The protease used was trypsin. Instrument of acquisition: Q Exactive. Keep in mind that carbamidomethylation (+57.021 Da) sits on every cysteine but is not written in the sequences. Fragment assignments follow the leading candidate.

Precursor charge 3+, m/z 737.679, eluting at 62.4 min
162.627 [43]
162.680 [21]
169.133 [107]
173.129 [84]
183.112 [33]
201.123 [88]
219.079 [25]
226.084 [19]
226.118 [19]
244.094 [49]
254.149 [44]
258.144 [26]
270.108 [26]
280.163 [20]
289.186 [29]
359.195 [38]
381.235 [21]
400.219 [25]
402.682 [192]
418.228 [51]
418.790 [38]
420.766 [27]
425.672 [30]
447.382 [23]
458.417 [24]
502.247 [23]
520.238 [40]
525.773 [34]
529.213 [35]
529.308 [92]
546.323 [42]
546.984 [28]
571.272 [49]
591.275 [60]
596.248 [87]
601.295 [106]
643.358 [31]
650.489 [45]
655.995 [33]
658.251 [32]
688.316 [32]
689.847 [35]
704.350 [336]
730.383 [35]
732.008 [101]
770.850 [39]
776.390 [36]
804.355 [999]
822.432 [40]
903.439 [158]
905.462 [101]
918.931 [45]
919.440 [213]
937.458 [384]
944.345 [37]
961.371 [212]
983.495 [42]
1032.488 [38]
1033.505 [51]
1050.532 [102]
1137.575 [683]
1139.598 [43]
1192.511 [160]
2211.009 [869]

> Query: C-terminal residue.
Lysine, K.

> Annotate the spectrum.
289.19 (y3) | 418.23 (y4) | 546.32 (y5) | 822.43 (y7) | 937.46 (y8) | 525.77 (y9^2) | 1137.58 (y10) | 918.93 (y16^2) | 961.37 (b8) | 201.12 (y2-NH3) | 400.22 (y4-H2O) | 944.35 (b8-NH3) | 529.21 (b9-NH3^2) | 219.08 (a2) | 732.01 (parent-NH3^3) | 2211.01 (parent) | 520.24 (internal DEFK)

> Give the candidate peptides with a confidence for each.
* MDKNNDDQISLDEFKEAAK, probability 0.99

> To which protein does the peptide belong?
Visinin-like protein 1 (LOC113117716, A0A6P6R9G7, Carassius auratus), residues 158 to 176.

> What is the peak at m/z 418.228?
The peak at m/z 418.228 is y4: the last 4 residues (EAAK), charge 1+.

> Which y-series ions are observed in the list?
y3, y4, y5, y7, y8, y9, y10 and y16.

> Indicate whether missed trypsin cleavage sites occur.
2 missed: after K3 and K15.